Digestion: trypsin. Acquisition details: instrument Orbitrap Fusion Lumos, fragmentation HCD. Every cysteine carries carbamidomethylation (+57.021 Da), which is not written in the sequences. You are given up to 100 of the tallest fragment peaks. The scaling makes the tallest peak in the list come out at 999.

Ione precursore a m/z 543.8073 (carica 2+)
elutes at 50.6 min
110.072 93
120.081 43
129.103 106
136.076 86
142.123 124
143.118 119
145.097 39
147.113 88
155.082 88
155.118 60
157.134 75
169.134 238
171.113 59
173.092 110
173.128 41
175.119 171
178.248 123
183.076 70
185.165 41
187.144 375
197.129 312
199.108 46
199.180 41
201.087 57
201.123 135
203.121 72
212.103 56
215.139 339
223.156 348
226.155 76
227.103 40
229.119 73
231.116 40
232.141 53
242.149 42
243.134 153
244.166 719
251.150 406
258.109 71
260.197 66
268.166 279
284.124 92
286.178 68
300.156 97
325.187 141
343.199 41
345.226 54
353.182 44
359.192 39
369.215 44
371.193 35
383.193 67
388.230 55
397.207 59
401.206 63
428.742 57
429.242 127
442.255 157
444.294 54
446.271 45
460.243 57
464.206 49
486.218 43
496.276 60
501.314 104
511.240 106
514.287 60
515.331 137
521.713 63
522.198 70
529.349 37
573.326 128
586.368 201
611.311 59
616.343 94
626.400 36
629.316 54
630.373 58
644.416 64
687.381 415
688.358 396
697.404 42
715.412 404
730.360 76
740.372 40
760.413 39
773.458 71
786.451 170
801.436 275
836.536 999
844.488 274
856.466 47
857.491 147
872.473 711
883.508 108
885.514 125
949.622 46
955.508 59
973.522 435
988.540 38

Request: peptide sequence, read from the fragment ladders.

The precursor ion (m/z 543.8073, charge 2+) has a neutral mass of 1085.600 Da.

y fragments, read from the C-terminus, starting with one water and one proton (19.018):
y1 147.113: +128.095 = K
y2 244.166: +97.053 = P
y3 359.192: +115.026 = D
y4 460.243: +101.051 = T
y5 573.326: +113.083 = L/I
y6 688.358: +115.032 = D
y7 801.436: +113.078 = L/I
y8 872.473: +71.037 = A
y9 973.522: +101.049 = T
Step from the last y ion to MH+: 113.09 = L/I

With a proton (1.007) as the starting point, the b ladder from the N-terminus reads:
b2 215.139: +214.132 = a gap that may be L/I + T (this step gives no order)
b3 286.178: +71.039 = A
b5 514.287: +228.109 = a gap that may be D + L/I, or E + V, or M + P (this step gives no order)

Match = ITAIDLTDPK, mass (calc.) = 1085.597 Da. Telling L from I takes more than these masses.

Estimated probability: 99%
Ions assigned: 147.11 = y1, 244.17 = y2, 359.19 = y3, 460.24 = y4, 573.33 = y5, 688.36 = y6, 801.44 = y7, 872.47 = y8, 973.52 = y9, 215.14 = b2, 286.18 = b3, 514.29 = b5, 129.10 = y1-H2O, 226.16 = y2-H2O, 955.51 = y9-H2O, 197.13 = b2-H2O, 268.17 = b3-H2O, 496.28 = b5-H2O, 187.14 = a2, 300.16 = int(AID), 401.21 = int(TAID)